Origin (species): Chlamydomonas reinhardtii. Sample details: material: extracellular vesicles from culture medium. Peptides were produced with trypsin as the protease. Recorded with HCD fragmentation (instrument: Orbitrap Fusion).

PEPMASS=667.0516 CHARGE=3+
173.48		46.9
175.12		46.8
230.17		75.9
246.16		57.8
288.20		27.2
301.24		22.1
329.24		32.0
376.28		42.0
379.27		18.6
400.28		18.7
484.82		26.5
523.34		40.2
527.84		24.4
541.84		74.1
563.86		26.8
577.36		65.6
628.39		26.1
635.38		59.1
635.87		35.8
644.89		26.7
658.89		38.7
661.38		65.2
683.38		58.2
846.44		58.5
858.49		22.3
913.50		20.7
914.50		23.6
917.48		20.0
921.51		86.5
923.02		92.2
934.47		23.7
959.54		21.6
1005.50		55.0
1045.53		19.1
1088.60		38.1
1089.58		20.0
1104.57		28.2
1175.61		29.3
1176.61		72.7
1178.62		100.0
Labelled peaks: 230.17 cleaved tag, 541.84 b6^2+, 577.36 b7^2+, 661.38 precursor-17^3+, 846.44 y4, 683.38 y3, 376.28 y1, 523.34 y2, 658.89 b8^2+, 484.82 b5^2+, 917.48 y5, 379.27 b3^2+
Hits: {"(tmt)-K(tmt)IGPNNAYC(cam)FK(tmt)": "99%"}
Modified residues: a TMT 6/10/11-plex tag on the N-terminus, a TMT 6/10/11-plex tag on K1, carbamidomethylation on C9 and a TMT 6/10/11-plex tag on K11 | Chemical formula: C83[13C]12H150N19[15N]3O22S | Precursor mass error: +0.0 ppm | Explained intensity: 35% | Bond coverage: 7 of 10 | Source protein: Pherophorin domain-containing protein (CHLRE_17g696700v5, A0A2K3CNM5) | Residues: 258-268 | Order not fixed by the main ion series: K1-G3, P4-N5